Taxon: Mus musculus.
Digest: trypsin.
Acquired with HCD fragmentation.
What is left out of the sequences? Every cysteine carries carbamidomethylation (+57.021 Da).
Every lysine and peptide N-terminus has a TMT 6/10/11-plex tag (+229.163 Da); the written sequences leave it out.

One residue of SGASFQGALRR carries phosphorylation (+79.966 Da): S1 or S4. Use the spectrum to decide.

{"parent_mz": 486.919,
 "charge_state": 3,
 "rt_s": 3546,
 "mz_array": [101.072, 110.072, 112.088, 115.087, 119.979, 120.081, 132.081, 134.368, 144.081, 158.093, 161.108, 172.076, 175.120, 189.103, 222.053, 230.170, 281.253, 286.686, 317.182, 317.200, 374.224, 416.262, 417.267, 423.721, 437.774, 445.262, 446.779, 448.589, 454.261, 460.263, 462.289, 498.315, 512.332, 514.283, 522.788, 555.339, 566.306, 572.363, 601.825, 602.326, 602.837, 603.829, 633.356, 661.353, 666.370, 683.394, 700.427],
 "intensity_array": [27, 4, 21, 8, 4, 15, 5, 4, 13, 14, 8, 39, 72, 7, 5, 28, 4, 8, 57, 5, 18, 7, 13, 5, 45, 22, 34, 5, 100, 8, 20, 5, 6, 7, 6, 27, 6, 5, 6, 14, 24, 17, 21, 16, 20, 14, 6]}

Modification at S4 explains b1 at 317.200, b2 at 374.224 and b3 at 445.262; modification at S1 does not. The position is S4, as in SGAS[Phospho]FQGALRR.

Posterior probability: 0.99
Peak annotations: 175.12 [y1 +R], 572.36 [y5], 286.69 [y5++], 700.43 [y6 +Q], 317.20 [b1 +S], 374.22 [b2 +G], 445.26 [b3 +A], 158.09 [y1-NH3], 498.32 [y4-NH3], 555.34 [y5-NH3], 683.39 [y6-NH3], 522.79 [y10-H3PO4++], 514.28 [b4-H3PO4], 661.35 [b5-H3PO4], 417.27 [a3], 454.26 [precursor-H3PO4+++], 101.07 [Q immonium], 112.09 [R-NH3 immonium], 120.08 [F immonium], 230.17 [intact tag]